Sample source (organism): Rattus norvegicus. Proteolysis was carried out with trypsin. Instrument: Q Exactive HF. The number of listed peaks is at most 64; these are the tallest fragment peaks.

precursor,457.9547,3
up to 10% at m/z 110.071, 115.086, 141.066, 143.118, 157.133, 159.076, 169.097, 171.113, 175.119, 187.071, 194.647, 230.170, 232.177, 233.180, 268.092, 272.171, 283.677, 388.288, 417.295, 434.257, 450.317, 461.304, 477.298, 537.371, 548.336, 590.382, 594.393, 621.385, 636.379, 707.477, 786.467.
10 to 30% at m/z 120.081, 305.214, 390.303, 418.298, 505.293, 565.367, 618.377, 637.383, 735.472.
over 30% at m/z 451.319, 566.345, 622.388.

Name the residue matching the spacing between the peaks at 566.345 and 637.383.
The difference is 71.038, which corresponds to alanine (A), residue mass 71.037.

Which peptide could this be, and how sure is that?
(tmtpro)-LFGIADK(tmtpro) 0.99

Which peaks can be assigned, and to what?
- 451.319: y1
- 566.345: y2
- 283.677: y2 2+
- 637.383: y3
- 418.298: b1
- 565.367: b2
- 622.388: b3
- 735.472: b4
- 548.336: y2-H2O
- 390.303: a1
- 537.371: a2
- 594.393: a3
- 707.477: a4
- 143.118: internal-GI-CO
- 159.076: internal-AD-CO
- 171.113: internal-GI
- 187.071: internal-AD
- 120.081: imm F
- 305.214: cleaved tag

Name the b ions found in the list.
b1, b2, b3 and b4.